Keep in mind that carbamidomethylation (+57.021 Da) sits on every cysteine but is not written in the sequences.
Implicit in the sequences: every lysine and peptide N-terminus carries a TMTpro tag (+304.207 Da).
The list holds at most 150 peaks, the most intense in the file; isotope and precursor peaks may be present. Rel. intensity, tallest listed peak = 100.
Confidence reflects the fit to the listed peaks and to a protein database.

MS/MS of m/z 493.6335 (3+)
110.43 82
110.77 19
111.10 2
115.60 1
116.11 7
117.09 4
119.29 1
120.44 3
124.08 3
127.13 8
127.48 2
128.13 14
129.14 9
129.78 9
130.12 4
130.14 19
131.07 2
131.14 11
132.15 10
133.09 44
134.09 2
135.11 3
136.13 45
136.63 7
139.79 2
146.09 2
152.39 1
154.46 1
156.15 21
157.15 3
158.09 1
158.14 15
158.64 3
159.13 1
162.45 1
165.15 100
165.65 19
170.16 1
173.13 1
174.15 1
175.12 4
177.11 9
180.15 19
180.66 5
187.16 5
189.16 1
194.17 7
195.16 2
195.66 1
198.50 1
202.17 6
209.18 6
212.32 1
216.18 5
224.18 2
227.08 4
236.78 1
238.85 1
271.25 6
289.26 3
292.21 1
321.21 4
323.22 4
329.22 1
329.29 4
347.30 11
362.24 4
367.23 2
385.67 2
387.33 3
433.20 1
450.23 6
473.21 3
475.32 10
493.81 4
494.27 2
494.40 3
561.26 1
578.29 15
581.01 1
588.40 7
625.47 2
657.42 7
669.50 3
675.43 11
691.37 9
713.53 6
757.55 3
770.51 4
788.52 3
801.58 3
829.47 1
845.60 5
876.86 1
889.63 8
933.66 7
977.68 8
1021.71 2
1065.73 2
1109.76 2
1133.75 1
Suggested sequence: GILSLIQSSTR (0.99)
Modifications: only the fixed ones
Molecular formula: C58[13C]7H116N16[15N]2O20
Error: -0.1 ppm
Intensity explained: 21%
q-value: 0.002
Precursor neutral mass: 1477.879 Da
Residues the ladder does not order: S8-T10
Assignments:
127.13 reporter
128.13 reporter
129.14 reporter
130.14 reporter
131.14 reporter
132.15 reporter
158.09 y1-NH3
175.12 y1
362.24 b1
433.20 y4-NH3
450.23 y4
475.32 b2
561.26 y5-NH3
578.29 y5
588.40 b3
657.42 b4-H2O
675.43 b4
691.37 y6
770.51 b5-H2O
788.52 b5

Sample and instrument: The sample was prepared from Rattus norvegicus. Sample details: material: primary neurons. Cleaved with trypsin. Instrument for these spectra: Orbitrap Exploris 480. Fragment m/z values are singly charged equivalents where a charge could be assigned, and as recorded otherwise.